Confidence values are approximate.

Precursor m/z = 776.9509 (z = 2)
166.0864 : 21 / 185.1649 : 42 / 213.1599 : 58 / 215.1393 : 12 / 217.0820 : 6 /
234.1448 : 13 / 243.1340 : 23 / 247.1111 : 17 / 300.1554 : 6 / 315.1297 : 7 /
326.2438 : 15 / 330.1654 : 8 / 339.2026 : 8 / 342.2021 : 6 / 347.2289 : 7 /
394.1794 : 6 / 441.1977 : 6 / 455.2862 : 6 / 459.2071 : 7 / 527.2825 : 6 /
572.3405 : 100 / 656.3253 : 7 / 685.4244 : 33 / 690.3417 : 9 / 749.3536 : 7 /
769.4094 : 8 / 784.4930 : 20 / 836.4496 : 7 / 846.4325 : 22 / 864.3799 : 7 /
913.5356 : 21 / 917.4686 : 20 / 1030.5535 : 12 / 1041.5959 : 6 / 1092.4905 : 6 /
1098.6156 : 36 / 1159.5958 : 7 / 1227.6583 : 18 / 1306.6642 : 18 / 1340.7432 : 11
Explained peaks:
234.14 → y2 +SK
347.23 → y3 +I
572.34 → y6 +PGA
685.42 → y7 +L
784.49 → y8 +V
913.54 → y9 +E
1041.60 → y10 +Q
1098.62 → y11 +G
1227.66 → y12 +E
1340.74 → y13 +L
213.16 → b2 +LV
326.24 → b3 +L
455.29 → b4 +E
769.41 → b7 +GQE
185.16 → a2
215.14 → int LE-CO
243.13 → int LE
300.16 → int LEG
315.13 → int EGQ
339.20 → int LPGA
342.20 → int VLE
Matches:
1. LVLEGQEVLPGAISK [99%]
Modified residues: none
Cleavages seen: 10 of 14
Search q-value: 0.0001
From protein: Epimerase family protein slr1223 (slr1223, P73467)
Protein's organism: Synechocystis sp.

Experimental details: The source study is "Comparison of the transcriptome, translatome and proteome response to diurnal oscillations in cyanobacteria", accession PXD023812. organism=Synechocystis sp. PCC 6803 substr. GT-I. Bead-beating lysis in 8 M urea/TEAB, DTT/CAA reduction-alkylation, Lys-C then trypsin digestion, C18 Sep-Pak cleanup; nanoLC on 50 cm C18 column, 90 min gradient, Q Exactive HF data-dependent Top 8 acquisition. The sample: strain: PCC 6803 substrain GT-I; material: cells; medium: BG-11; setting: turbidostat photobioreactor, artificial day-night light regime, 7% CO2. Enzyme: trypsin. Acquisition: HCD on Q Exactive HF.